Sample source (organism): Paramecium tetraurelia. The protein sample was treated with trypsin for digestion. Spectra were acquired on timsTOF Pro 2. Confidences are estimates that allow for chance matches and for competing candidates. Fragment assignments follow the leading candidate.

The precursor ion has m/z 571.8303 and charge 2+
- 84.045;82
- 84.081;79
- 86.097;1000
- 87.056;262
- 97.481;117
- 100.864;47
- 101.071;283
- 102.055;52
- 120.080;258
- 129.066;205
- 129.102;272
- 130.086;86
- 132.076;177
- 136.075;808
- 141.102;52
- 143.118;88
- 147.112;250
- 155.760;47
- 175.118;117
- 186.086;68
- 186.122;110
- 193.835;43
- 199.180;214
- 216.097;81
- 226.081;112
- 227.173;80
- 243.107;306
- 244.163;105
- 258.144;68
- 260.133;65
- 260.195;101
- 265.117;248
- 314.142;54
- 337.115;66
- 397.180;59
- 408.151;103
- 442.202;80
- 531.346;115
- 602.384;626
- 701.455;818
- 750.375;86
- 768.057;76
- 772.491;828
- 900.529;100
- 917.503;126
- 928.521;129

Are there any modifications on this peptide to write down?
No modification to report.

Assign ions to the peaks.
{"84.045": "immonium Q-NH3", "84.081": "immonium K-NH3", "86.097": "immonium L/I", "87.056": "immonium N", "101.071": "a2", "129.066": "b2", "129.102": "y1-H2O", "130.086": "y1-NH3", "147.112": "y1", "186.086": "AN internal", "199.180": "LL-CO internal", "226.081": "b3-NH3", "227.173": "LL internal", "243.107": "b3", "258.144": "VAS internal", "260.195": "y2", "314.142": "ANQ internal", "442.202": "b5", "531.346": "y5", "602.384": "y6", "701.455": "y7", "772.491": "y8"}

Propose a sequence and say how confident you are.
GANQAVASALLK (0.99)

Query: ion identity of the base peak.
m/z 86.097 is immonium L/I: the immonium ion of leucine or isoleucine.

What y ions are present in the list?
y1, y2, y5, y6, y7 and y8.